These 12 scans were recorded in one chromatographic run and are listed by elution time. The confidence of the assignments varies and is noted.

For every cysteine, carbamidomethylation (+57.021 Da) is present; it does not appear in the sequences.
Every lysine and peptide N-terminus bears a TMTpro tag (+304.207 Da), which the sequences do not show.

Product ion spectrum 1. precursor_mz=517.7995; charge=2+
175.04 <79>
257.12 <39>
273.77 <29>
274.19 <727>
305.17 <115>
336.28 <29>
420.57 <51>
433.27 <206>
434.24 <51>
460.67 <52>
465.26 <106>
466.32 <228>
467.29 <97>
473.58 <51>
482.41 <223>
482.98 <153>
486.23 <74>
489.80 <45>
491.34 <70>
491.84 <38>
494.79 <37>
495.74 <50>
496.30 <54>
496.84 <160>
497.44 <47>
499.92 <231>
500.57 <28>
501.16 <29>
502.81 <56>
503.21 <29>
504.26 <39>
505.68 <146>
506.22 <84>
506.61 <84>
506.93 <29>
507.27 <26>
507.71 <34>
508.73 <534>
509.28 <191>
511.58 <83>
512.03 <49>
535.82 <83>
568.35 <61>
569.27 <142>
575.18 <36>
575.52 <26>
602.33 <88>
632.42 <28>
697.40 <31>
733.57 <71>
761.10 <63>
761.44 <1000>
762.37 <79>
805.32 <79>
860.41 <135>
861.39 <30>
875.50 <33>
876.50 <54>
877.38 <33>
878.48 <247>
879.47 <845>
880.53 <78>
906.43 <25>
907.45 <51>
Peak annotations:
mz,ion
175.04,y1
274.19,y2
433.27,b1
434.24,b1 isotope
486.23,b2-18
504.26,b2
508.73,precursor-18^2
602.33,y6
632.42,b4
761.44,b5
762.37,b5 isotope
860.41,b6
861.39,b6 isotope
Call: QAAGEVR (0.65)

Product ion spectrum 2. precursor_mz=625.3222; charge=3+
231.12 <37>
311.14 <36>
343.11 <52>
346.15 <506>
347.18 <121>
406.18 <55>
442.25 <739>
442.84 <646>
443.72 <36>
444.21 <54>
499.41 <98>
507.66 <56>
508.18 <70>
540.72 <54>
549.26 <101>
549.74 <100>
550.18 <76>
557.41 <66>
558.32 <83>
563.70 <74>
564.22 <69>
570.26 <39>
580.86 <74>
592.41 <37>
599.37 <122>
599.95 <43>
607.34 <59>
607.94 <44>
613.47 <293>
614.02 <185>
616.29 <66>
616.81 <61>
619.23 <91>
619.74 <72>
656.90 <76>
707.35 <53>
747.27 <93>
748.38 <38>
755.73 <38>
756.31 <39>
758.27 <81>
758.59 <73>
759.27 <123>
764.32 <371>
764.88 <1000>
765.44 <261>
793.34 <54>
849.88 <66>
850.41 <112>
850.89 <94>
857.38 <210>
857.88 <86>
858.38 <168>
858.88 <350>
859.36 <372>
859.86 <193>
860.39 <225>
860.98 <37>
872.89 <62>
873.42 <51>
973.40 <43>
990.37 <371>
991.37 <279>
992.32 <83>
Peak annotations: no ion series assigned
Call: unknown

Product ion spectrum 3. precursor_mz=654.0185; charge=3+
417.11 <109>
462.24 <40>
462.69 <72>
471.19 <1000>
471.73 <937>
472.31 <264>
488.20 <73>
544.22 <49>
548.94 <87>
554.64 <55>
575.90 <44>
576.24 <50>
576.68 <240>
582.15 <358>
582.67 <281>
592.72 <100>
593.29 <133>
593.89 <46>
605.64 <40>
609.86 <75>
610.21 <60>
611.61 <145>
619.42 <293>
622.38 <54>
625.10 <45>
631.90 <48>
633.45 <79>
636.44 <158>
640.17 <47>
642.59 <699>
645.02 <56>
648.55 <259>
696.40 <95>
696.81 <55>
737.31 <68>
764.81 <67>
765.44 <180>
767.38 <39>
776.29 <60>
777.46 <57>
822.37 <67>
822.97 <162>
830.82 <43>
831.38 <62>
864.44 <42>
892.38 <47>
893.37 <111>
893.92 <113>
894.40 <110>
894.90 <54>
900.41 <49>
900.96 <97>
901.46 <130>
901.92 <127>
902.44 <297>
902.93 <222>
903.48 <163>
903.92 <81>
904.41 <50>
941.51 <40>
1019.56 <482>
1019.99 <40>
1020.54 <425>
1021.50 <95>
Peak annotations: no ion series assigned
Call: unknown

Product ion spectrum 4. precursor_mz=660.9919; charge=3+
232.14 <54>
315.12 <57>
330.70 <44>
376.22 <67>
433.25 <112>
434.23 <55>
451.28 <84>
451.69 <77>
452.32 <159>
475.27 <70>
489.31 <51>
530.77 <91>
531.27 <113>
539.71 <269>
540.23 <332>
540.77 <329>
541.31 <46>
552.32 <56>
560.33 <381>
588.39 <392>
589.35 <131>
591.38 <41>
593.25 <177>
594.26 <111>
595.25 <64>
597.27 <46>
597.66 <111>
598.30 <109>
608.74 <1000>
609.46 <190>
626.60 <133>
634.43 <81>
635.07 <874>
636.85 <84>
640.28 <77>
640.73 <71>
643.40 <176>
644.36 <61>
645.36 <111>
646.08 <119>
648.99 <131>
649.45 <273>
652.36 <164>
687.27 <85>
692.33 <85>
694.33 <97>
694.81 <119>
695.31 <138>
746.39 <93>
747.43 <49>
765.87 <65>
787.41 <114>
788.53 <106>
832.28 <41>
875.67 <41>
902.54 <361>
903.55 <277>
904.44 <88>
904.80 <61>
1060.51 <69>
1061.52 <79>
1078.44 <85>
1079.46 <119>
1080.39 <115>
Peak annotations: no ion series assigned
Call: no reliable match

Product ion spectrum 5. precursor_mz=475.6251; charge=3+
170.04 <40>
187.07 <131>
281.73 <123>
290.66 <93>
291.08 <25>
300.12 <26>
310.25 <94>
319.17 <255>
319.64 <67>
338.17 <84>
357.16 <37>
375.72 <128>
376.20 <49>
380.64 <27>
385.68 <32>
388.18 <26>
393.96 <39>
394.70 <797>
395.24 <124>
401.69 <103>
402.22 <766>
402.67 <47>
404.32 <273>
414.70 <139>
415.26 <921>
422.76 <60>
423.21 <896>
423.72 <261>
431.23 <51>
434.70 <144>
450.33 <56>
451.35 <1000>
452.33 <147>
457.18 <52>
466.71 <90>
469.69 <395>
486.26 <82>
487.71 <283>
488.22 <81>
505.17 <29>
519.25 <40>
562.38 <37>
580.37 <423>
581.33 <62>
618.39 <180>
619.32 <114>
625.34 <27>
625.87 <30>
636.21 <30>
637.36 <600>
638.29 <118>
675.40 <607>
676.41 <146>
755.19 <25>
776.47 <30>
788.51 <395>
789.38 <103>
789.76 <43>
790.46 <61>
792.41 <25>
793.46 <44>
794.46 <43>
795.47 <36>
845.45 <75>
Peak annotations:
mz,ion
319.17,y3^2
375.72,y4^2
394.70,b4^2
451.35,y1
469.69,precursor-18^3
487.71,b6^2 or y6-18^2
562.38,b2
637.36,y3
638.29,y3 isotope
675.40,b3
676.41,b3 isotope
788.51,b4
789.38,b4 isotope
Call: QELLDAK (0.30); or AEGLLGEK (0.20); or AEGLLEGK (0.10)

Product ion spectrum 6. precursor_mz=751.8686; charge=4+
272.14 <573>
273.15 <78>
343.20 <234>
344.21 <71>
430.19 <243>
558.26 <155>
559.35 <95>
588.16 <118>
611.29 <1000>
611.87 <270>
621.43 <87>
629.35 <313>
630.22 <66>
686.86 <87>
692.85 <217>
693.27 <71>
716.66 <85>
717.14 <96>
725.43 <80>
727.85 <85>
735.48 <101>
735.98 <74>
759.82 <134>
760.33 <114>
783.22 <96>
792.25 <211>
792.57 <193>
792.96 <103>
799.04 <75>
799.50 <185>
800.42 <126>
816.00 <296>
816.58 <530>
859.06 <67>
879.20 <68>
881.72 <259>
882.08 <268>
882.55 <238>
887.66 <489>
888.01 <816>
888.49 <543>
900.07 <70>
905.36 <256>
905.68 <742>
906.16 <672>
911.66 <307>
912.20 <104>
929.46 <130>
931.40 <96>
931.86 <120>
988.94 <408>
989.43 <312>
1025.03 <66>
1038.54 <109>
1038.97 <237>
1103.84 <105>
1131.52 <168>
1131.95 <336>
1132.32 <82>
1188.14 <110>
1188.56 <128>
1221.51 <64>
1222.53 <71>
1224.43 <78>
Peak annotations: no ion series assigned
Call: no peptide assigned

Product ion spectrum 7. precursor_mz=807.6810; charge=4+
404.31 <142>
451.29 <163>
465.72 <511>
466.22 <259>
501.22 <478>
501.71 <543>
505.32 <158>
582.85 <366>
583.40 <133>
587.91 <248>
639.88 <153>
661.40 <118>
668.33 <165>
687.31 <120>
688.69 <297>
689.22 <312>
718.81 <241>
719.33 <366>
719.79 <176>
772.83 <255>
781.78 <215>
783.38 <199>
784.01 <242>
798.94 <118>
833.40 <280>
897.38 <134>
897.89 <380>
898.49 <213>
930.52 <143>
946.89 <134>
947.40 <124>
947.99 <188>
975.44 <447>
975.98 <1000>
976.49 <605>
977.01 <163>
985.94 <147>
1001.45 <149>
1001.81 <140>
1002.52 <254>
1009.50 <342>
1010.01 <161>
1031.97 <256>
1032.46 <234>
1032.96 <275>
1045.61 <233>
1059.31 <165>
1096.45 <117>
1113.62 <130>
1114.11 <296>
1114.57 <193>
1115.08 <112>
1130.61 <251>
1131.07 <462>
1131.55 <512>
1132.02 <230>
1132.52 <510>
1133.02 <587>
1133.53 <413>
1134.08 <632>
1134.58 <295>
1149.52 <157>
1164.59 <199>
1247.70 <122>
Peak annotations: no ion series assigned
Call: no reliable match

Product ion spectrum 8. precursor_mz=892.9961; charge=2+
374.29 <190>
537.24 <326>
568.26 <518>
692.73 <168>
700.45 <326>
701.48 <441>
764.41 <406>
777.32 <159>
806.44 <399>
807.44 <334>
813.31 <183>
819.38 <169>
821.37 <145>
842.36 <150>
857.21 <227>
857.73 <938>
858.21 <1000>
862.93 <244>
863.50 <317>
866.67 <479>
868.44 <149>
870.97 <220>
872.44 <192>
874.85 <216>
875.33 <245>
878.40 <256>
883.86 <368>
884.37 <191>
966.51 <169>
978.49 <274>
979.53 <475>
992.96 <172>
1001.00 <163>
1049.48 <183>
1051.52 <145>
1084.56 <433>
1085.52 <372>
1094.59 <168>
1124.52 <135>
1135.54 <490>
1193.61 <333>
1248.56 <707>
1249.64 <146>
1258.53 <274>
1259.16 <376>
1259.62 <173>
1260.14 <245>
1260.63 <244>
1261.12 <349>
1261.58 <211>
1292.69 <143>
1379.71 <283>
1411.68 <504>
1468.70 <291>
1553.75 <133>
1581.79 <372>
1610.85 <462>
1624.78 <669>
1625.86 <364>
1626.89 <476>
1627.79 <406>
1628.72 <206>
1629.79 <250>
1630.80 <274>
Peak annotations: no ion series assigned
Call: none found

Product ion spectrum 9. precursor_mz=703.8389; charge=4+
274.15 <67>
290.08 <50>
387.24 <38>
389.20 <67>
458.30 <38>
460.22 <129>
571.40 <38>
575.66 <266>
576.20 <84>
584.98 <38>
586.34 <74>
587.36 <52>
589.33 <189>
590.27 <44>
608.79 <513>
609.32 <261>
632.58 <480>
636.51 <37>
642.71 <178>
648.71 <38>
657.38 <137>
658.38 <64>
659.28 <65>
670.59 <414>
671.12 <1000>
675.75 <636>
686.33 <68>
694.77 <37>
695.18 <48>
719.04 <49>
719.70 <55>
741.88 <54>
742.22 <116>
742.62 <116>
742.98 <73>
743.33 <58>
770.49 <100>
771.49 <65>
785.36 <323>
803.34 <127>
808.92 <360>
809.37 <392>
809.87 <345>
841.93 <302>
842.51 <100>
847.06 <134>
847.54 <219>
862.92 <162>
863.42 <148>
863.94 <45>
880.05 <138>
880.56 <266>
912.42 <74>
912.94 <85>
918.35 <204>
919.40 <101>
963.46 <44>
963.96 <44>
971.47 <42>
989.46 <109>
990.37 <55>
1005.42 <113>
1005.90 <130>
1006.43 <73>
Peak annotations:
mz,ion
290.08,y2
389.20,y3
460.22,y4
575.66,b11^3
576.20,b2
589.33,y5
590.27,y5 isotope
608.79,b12^3
609.32,y11^2
632.58,b13^3
670.59,b14^3
686.33,y6-18
742.22,b16^3
785.36,b17^3 or y7-18
803.34,y7
808.92,b18^3
841.93,b19^3
862.92,b11^2
880.56,y15^2
912.94,b12^2
918.35,y8
919.40,y8 isotope
971.47,y9-18
989.46,y9
990.37,y9 isotope
1005.90,b14^2
Call: DRGPHWMTYFEVADVDEAVDR (0.95)
Molecular formula: C118[13C]7H183N31[15N]2O39S

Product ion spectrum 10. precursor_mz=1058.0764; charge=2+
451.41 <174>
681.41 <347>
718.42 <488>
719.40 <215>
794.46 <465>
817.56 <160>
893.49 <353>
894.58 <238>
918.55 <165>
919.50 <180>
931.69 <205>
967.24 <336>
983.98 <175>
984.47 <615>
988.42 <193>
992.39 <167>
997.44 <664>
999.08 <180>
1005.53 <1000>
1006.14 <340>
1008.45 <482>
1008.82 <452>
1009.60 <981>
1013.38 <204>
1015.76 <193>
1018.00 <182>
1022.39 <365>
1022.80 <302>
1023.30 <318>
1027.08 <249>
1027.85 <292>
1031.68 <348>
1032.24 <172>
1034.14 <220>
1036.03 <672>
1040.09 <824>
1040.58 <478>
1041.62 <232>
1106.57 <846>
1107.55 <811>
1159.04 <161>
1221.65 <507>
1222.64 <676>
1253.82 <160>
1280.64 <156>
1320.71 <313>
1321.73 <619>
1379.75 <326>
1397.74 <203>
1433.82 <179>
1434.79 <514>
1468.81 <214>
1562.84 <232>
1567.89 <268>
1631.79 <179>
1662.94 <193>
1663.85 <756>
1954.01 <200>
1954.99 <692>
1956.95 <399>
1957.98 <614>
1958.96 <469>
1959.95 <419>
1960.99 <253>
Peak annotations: no ion series assigned
Call: unassigned

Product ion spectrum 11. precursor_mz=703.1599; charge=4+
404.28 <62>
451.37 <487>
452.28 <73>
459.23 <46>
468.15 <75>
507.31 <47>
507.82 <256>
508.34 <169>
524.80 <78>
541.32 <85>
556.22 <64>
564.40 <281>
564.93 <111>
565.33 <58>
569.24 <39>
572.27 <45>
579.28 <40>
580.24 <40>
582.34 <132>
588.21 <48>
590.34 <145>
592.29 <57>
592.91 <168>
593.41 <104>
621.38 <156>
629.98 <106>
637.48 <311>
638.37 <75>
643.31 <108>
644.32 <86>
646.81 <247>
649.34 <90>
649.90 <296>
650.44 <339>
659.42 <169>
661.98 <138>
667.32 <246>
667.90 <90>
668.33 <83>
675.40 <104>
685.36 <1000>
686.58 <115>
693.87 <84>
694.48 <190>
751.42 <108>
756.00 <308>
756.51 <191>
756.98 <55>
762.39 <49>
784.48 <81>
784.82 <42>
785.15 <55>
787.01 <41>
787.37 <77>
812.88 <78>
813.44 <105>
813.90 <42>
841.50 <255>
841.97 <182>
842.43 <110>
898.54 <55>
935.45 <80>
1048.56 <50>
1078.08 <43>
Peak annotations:
mz,ion
404.28,b1
451.37,y1
452.28,y1 isotope
507.31,y6^2
621.38,y8^2 or b10^2
637.48,y2
638.37,y2 isotope
649.90,b11^2 or y9^2
756.00,y11^2 or b13^2
784.48,y12^2 or b14^2
813.44,y13^2
841.50,y14^2
Call: VPESAIILGGGVIGVEFASAWK with an M+1 precursor (0.90)
Molecular formula: C119[13C]14H212N26[15N]4O35

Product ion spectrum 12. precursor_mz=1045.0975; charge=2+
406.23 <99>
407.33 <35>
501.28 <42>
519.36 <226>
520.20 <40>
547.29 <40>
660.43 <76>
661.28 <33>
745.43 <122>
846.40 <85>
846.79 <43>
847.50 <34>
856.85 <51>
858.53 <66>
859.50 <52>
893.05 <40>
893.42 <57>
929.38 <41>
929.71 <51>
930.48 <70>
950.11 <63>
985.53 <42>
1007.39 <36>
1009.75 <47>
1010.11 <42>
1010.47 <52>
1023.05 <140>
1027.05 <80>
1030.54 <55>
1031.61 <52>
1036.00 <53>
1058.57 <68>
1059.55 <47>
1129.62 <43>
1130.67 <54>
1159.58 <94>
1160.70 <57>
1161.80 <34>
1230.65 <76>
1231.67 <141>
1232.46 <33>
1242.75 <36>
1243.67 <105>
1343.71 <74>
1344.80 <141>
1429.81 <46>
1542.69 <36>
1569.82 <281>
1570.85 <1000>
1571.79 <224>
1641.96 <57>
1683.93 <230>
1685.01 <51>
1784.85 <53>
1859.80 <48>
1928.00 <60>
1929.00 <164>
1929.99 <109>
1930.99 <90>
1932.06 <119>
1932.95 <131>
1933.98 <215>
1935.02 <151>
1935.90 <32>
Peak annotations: no ion series assigned
Call: not identified

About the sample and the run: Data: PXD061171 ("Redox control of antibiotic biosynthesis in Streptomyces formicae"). The material is from Streptomyces formicae. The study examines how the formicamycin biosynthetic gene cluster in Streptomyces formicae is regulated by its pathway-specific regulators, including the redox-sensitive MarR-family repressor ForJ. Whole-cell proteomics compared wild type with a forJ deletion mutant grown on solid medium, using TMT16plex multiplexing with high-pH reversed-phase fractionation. Experimental condition: material: whole-cell biomass; medium: SFM agar; time: 5 days growth. The digest was prepared with trypsin. Data were collected with CID fragmentation on Orbitrap Eclipse. The fragment scans are low resolution (about ±0.5 m/z).